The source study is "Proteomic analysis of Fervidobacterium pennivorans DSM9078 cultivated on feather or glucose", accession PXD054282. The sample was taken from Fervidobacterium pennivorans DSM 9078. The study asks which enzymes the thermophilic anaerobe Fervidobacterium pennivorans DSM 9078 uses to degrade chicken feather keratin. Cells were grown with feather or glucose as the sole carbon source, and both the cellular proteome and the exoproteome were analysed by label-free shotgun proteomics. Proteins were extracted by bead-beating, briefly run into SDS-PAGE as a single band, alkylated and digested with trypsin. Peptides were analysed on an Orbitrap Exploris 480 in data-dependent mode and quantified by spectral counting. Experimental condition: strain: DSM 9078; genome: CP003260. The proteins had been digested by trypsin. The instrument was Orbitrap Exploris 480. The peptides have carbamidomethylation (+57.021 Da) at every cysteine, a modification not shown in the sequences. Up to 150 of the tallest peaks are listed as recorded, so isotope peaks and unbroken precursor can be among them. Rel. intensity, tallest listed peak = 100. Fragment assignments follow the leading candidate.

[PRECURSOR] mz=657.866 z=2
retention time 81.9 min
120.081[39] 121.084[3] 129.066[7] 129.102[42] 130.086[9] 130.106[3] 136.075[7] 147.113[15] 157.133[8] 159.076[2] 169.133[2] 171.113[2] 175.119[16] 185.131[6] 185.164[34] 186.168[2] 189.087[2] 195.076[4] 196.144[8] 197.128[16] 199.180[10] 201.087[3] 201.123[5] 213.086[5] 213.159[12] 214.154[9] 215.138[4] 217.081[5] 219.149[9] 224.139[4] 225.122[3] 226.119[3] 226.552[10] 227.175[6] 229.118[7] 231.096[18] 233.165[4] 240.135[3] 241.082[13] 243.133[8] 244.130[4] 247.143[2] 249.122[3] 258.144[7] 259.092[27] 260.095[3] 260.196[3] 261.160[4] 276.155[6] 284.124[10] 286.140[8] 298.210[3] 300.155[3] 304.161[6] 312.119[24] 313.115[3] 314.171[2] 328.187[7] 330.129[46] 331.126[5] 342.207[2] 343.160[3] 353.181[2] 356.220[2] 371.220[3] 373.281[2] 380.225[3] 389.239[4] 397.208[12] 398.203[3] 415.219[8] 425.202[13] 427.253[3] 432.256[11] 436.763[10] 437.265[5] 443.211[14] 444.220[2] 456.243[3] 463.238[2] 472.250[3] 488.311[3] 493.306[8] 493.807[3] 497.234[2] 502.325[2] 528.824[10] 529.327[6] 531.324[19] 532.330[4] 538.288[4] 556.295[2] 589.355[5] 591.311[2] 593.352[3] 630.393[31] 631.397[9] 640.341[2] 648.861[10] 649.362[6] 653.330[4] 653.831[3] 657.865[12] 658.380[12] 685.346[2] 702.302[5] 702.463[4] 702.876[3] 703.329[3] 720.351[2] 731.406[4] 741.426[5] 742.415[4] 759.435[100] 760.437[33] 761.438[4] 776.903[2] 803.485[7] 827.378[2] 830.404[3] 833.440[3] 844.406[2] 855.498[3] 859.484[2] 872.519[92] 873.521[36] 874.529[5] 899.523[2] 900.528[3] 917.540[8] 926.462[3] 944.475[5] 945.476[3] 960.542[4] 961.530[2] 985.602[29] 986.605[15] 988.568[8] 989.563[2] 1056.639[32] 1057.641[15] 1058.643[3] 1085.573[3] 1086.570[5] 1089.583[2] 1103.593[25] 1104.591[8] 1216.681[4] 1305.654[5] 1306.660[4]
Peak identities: 175.119 [y1+ +R], 304.161 [y2+ +E], 432.256 [y3+ +K], 531.324 [y4+ +V], 630.393 [y5+ +V], 759.435 [y6+ +E], 380.225 [y6++], 872.519 [y7+ +I], 436.763 [y7++], 985.602 [y8+ +L], 493.306 [y8++], 1056.639 [y9+ +A], 528.824 [y9++], 259.092 [b2+ +EE], 330.129 [b3+ +A], 443.211 [b4+ +L], 556.295 [b5+ +I], 685.346 [b6+ +E], 741.426 [y6-H2O+], 742.415 [y6-NH3+], 371.220 [y6-H2O++], 855.498 [y7-NH3+], 241.082 [b2-H2O+], 312.119 [b3-H2O+], 425.202 [b4-H2O+], 538.288 [b5-H2O+], 231.096 [a2+], 415.219 [a4+], 648.861 [prec-H2O++], 657.865 [prec++], 199.180 [int LI-CO], 201.087 [int EA], 201.123 [int EV-CO], 215.138 [int IE-CO], 225.122 [int IE-H2O], 227.175 [int LI], 229.118 [int EV], 240.135 [int KE-H2O], 243.133 [int IE], 258.144 [int KE], 298.210 [int ALI], 314.171 [int EAL], 328.187 [int EVV], 356.220 [int LIE], 427.253 [int EALI], 260.095 [b2+ iso1], 437.265 [y7++ iso1], 493.807 [y8++ iso1], 529.327 [y9++ iso1], 532.330 [y4+ iso1], 631.397 [y5+ iso1], 649.362 [prec-H2O++ iso1], 760.437 [y6+ iso1], 761.438 [y6+ iso2], 873.521 [y7+ iso1], 874.529 [y7+ iso2], 986.605 [y8+ iso1], 1057.641 [y9+ iso1], 1058.643 [y9+ iso2]
Rank 1: EEALIEVVKER - 99%
PTMs: none; Chemical formula: C57H99N15O20; Monoisotopic mass: 1313.7191 Da; Bond coverage: 9 of 10; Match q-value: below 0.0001; Organism: Fervidobacterium pennivorans; Order not fixed by the main ion series: none